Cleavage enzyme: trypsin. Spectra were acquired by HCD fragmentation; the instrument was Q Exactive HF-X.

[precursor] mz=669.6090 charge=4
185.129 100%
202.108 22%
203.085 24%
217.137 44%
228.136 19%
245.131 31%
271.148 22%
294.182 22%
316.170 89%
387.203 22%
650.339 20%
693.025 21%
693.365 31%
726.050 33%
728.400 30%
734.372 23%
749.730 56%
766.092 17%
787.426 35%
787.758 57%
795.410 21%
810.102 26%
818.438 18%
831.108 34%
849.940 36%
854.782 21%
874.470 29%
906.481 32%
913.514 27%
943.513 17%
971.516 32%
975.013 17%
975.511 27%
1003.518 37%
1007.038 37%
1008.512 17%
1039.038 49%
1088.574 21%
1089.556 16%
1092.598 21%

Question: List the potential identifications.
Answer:
1. IAMLAVAGHLTQQNYRLPGM[Oxidation]LSFK - firm, 99%

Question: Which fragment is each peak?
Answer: {"b2": 185.129, "int. AM": 203.085, "int. ML-CO": 217.137, "int. VAG": 228.136, "int. ML": 245.131, "y2": 294.182, "b3": 316.170, "y16³⁺": 650.339, "y18³⁺": 693.025, "y18³⁺ isotope": 693.365, "y19³⁺": 726.050, "y20³⁺": 749.730, "y21³⁺": 787.426, "y21³⁺ isotope": 787.758, "y7": 795.410, "y22³⁺": 831.108, "y14²⁺": 849.940, "y23³⁺": 854.782, "y15²⁺": 906.481, "y17-CH4SO²⁺": 971.516, "y16²⁺": 975.013, "y16²⁺ isotope": 975.511, "y17²⁺": 1003.518, "y18-CH4SO²⁺": 1007.038, "y18²⁺": 1039.038, "y19²⁺": 1088.574}

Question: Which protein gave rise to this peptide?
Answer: Light harvesting complex protein (LHCP6, D7FNP8), residues 43 to 66.

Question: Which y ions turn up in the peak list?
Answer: y2, y7, y14, y15, y16, y17, y18, y19, y20, y21, y22 and y23.